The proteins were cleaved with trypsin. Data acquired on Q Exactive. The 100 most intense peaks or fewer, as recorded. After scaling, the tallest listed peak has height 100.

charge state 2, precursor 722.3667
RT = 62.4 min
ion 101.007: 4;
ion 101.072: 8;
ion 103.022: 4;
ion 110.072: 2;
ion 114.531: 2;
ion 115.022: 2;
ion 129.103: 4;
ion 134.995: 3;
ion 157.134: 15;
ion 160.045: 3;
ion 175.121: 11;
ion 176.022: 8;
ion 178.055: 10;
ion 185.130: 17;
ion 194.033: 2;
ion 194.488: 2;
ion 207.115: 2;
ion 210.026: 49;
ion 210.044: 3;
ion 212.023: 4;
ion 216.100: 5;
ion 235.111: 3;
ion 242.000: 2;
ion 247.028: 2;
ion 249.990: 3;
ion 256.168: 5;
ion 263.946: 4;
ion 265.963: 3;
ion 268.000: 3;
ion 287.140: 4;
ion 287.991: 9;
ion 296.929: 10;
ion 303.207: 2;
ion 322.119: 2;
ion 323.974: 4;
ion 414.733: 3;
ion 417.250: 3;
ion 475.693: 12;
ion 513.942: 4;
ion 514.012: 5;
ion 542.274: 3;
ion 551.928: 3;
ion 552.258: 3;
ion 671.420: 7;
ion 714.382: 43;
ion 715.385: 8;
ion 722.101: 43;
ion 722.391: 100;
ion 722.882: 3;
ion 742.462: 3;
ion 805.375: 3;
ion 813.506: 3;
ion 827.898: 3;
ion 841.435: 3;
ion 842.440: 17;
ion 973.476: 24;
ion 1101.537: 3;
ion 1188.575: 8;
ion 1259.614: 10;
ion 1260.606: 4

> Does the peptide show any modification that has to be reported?
No.

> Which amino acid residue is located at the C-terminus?
Arginine, i.e. R.

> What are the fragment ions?
175.12 (y1 +R), 417.25 (y3 +IE), 714.38 (y6 +PAE), 842.44 (y7 +Q), 973.48 (y8 +M), 1101.54 (y9 +Q), 1188.58 (y10 +S), 1259.61 (y11 +A), 185.13 (b2 +AI), 256.17 (b3 +A), 287.14 (y2-NH3), 542.27 (y9-H2O²⁺), 157.13 (a2), 216.10 (int SQ), 101.07 (imm Q), 715.39 (y6+i)

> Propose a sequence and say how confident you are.
AIASQMQPAEIER
Estimated confidence: confident, 99%

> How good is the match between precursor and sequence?
From the calculated m/z, 722.3667, an error of +0.1 ppm follows.